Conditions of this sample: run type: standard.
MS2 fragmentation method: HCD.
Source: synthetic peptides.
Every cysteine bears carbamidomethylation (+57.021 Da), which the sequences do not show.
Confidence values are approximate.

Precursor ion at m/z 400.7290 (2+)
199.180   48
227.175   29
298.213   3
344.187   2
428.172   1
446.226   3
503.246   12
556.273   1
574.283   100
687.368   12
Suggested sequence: LLAGPSDK (near certain)
PTMs: none
Matched intensity: 99%
Precursor neutral mass: 799.443 Da
Labelled peaks: a2 = 199.180 | b2 = 227.175 | b3 = 298.213 | y7++ = 344.187 | y4 = 446.226 | y5 = 503.246 | y6-H2O = 556.273 | y6 = 574.283 | y7 = 687.368